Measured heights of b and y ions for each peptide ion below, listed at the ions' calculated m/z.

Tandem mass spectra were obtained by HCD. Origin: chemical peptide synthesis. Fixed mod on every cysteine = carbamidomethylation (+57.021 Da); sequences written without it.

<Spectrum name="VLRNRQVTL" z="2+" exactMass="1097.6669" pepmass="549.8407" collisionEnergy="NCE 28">
<mz_array>132.102 213.160 233.150 320.206 369.261 384.235 433.770 443.764 483.304 484.293 639.405 730.421</mz_array>
<intensity_array>131 242 999 363 252 383 394 161 111 565 293 444</intensity_array>
<annotation>"y1+" "b2+" "y2+" "b5++" "b3+" "b6++" "b7++" "y7++" "b4+" "b8++" "b5+" "y6+"</annotation>
</Spectrum>

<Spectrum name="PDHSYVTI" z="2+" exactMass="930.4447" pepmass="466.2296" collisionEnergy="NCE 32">
<mz_array>132.102 213.087 219.093 233.150 300.624 350.146 400.682 437.178 600.241 699.310 800.357</mz_array>
<intensity_array>739 40 20 999 130 320 50 430 839 480 110</intensity_array>
<annotation>"y1+" "b2+" "b4++" "y2+" "b5++" "b3+" "b7++" "b4+" "b5+" "b6+" "b7+"</annotation>
</Spectrum>

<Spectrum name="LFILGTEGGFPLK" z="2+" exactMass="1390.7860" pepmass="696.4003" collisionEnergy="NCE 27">
<mz_array>147.113 260.197 261.160 357.250 374.244 487.328 504.318 509.782 544.349 561.340 566.324 618.361 639.858 747.404 848.451 888.483 905.473 1018.557 1035.551 1131.641 1278.709</mz_array>
<intensity_array>40 10 929 220 579 70 40 20 20 30 90 130 10 110 170 40 999 669 20 330 30</intensity_array>
<annotation>"y1+" "y2+" "b2+" "y3+" "b3+" "b4+" "y4+" "y10++" "b5+" "y5+" "y11++" "y6+" "y12++" "y7+" "y8+" "b9+" "y9+" "y10+" "b10+" "y11+" "y12+"</annotation>
</Spectrum>

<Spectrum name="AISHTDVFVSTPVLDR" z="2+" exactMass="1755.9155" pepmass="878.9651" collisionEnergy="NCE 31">
<mz_array>175.119 185.128 290.146 403.230 409.219 510.267 599.351 625.294 700.399 724.362 734.396 743.388 786.904 787.431 843.446 871.431 886.499 970.499 1033.568 1132.636 1247.663 1348.711 1485.770 1572.802</mz_array>
<intensity_array>440 70 40 50 210 170 300 300 120 240 400 300 140 599 60 130 460 100 999 480 759 949 70 100</intensity_array>
<annotation>"y1+" "b2+" "y2+" "y3+" "b4+" "b5+" "y5+" "b6+" "y6+" "b7+" "b14++" "y13++" "y14++" "y7+" "y15++" "b8+" "y8+" "b9+" "y9+" "y10+" "y11+" "y12+" "y13+" "y14+"</annotation>
</Spectrum>

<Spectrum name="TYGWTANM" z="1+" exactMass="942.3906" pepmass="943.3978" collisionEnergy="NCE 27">
<mz_array>264.101 265.118 322.140 335.138 436.186 508.219 609.267 622.265 679.287 680.304 794.347</mz_array>
<intensity_array>889 659 999 230 619 759 629 190 170 559 260</intensity_array>
<annotation>"y2+" "b2+" "b3+" "y3+" "y4+" "b4+" "b5+" "y5+" "y6+" "b6+" "b7+"</annotation>
</Spectrum>

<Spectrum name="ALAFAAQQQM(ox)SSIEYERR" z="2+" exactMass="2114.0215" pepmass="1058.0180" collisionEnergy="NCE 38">
<mz_array>175.119 185.128 256.166 331.220 403.234 474.271 545.308 623.326 673.367 801.425 929.484 952.485 1022.499 1250.583</mz_array>
<intensity_array>999 807 999 423 269 423 230 269 77 192 154 77 269 77</intensity_array>
<annotation>"y1+" "b2+" "b3+" "y2+" "b4+" "b5+" "b6+" "y4+" "b7+" "b8+" "b9+" "y7+" "y17++" "b12+"</annotation>
</Spectrum>

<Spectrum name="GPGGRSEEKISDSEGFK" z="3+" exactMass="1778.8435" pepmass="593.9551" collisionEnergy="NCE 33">
<mz_array>147.113 155.081 212.103 294.181 351.203 385.675 425.226 441.714 449.723 480.245 505.761 506.265 512.258 549.781 567.277 570.283 607.294 641.300 650.810 682.304 715.331 743.842 769.336 770.343 784.881 813.392 817.376 861.918 882.420 898.438 1010.515 1011.522</mz_array>
<intensity_array>210 120 30 80 230 20 30 30 350 40 80 549 20 70 250 70 90 240 20 170 50 60 999 759 20 340 30 10 410 310 30 30</intensity_array>
<annotation>"y1+" "b2+" "b3+" "y2+" "y3+" "b8++" "b5+" "y8++" "b9++" "y4+" "y9++" "b10++" "b6+" "b11++" "y5+" "y10++" "b12++" "b7+" "b13++" "y6+" "b14++" "b15++" "y7+" "b8+" "y14++" "y15++" "b16++" "y16++" "y8+" "b9+" "y9+" "b10+"</annotation>
</Spectrum>

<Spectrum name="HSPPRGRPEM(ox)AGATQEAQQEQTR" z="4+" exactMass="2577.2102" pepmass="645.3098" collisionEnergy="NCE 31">
<mz_array>175.119 225.098 276.167 395.196 404.225 430.715 454.223 487.905 507.765 530.592 533.268 559.265 573.606 597.285 639.971 645.312 661.326 680.831 682.657 709.337 731.354 789.385 795.384 814.391 859.905 860.422 895.424 959.453 989.465</mz_array>
<intensity_array>80 140 160 50 240 30 30 160 20 300 589 40 749 170 100 340 979 170 20 150 410 789 709 80 849 999 460 180 180</intensity_array>
<annotation>"y1+" "b2+" "y2+" "y6++" "y3+" "y7++" "b13+++" "b14+++" "b9++" "b15+++" "y4+" "y9++" "b16+++" "b17+++" "b18+++" "b12++" "y5+" "b13++" "b19+++" "y13++" "b14++" "y6+" "b15++" "y22+++" "b16++" "y7+" "b17++" "b18++" "y8+"</annotation>
</Spectrum>

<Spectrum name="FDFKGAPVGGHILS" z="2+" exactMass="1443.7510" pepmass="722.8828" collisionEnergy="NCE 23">
<mz_array>557.277 583.320 591.835 613.819 666.325 670.362 779.441 862.446 907.500</mz_array>
<intensity_array>389 55 444 888 222 999 222 55 166</intensity_array>
<annotation>"b11++" "y6+" "y12++" "b12++" "b6+" "b13++" "y8+" "b8+" "y10+"</annotation>
</Spectrum>

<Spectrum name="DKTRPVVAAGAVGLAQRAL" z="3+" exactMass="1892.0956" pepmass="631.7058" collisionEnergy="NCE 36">
<mz_array>132.102 173.092 203.139 244.129 336.214 349.203 359.240 398.737 414.259 434.256 469.775 487.299 498.285 501.278 533.804 558.336 583.338 611.849 671.420 697.399 728.441 796.468 825.494 827.510 845.989 867.505 898.547 938.542 955.568 995.563 1026.605 1066.600 1097.643 1165.669 1222.690</mz_array>
<intensity_array>50 10 10 20 20 40 60 60 20 130 80 180 330 40 270 440 40 40 180 60 999 70 50 210 10 90 40 50 100 110 30 190 10 10 30</intensity_array>
<annotation>"y1+" "b3++" "y2+" "b2+" "y6++" "b6++" "y3+" "b7++" "y8++" "b8++" "b9++" "y4+" "b10++" "b4+" "b11++" "y5+" "b12++" "b13++" "y6+" "b6+" "y7+" "b7+" "y17++" "y8+" "b17++" "b8+" "y9+" "b9+" "y10+" "b10+" "y11+" "b11+" "y12+" "b12+" "b13+"</annotation>
</Spectrum>